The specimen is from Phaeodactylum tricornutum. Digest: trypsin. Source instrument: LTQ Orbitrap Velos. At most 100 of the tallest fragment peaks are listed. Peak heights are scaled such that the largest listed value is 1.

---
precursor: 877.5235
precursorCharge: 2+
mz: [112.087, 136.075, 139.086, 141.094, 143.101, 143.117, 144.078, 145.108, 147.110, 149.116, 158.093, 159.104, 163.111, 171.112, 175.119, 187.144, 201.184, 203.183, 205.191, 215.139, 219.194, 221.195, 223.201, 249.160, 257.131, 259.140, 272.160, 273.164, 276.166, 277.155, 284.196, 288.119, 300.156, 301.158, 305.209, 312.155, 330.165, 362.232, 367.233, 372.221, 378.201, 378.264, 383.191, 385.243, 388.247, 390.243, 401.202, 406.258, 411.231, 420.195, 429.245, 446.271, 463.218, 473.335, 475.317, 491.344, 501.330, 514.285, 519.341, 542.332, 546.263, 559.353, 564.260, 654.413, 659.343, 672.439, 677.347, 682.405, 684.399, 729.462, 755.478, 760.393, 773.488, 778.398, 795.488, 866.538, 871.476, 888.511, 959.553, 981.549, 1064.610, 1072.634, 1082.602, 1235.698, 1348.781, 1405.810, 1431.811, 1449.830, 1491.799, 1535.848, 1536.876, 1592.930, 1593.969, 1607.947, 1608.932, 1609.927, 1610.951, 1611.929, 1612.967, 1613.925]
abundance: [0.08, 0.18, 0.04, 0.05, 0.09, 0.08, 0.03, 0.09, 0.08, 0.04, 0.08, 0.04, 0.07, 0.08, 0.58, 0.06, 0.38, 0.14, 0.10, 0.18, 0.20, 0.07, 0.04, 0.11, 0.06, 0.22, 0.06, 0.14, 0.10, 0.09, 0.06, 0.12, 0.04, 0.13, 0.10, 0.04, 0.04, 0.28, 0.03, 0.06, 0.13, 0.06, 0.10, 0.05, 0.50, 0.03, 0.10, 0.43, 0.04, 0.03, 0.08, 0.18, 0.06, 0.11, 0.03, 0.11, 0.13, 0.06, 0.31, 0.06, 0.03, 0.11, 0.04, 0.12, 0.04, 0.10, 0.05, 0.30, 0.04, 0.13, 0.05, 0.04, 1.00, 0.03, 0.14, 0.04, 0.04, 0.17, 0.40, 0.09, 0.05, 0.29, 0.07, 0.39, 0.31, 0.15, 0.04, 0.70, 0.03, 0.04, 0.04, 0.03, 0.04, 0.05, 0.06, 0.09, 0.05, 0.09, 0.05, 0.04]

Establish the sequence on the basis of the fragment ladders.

Precursor (2+) at m/z 877.5235: neutral mass 1753.032 Da.

y ladder, starting at 19.018 for water plus a proton, read from the C-terminus:
y1 175.119: +156.101 = R
y2 276.166: +101.047 = T
y4 446.271: +170.105 = a gap that may be A + V, or G + L/I (this step gives no order)
y5 559.353: +113.082 = L/I
y6 672.439: +113.086 = L/I
y7 773.488: +101.049 = T
y8 888.511: +115.023 = D
y9 959.553: +71.042 = A
y10 1072.634: +113.081 = L/I
y11 1235.698: +163.064 = Y
y12 1348.781: +113.083 = L/I
Whole peptide (MH+) minus the last y ion: 405.26 = T with the terminal +304.21

b series, read from the N-terminus, starting from a proton (1.007):
b1 406.258: +405.251 = T with the terminal +304.21
b2 519.341: +113.083 = L/I
b3 682.405: +163.064 = Y
b4 795.488: +113.083 = L/I
b5 866.538: +71.050 = A
b6 981.549: +115.011 = D
b7 1082.602: +101.053 = T

Sequence with mass gaps: (itraq8)-TLYLADTLL<170.105>TR. Any L could be I.

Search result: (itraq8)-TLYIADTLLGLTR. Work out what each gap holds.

170.105 Da is GL, whose residues add up to 170.106.
Its calculated mass is 1753.029 Da, and the precursor gives 1753.032.

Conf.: 99%
Peak assignments:
773.488: y7
175.119: y1
406.258: b1
959.553: y9
1235.698: y11
519.341: b2
1348.781: y12
682.405: b3
1072.634: y10
259.140: y2-NH3
215.139: internal TL
446.271: y4
136.075: imm(Y)
888.511: y8
795.488: b4
501.330: b2-H2O
288.119: internal ADT
654.413: a3
559.353: y5
249.160: internal LY-CO
491.344: a2
401.202: internal IADT
276.166: y2
672.439: y6
981.549: b6
277.155: internal LY
112.087: imm(R-NH3)
143.117: internal LG-CO
171.112: internal LG
429.245: y4-NH3
158.093: y1-NH3
1082.602: b7
463.218: internal YIAD
542.332: y5-NH3
284.196: internal LLG
272.160: internal GLT
378.264: a1
372.221: y3-NH3
187.144: internal TL-CO
755.478: y7-H2O
385.243: internal TLLG
300.156: internal IAD
866.538: b5
312.155: internal DTL-H2O
330.165: internal DTL
871.476: y8-NH3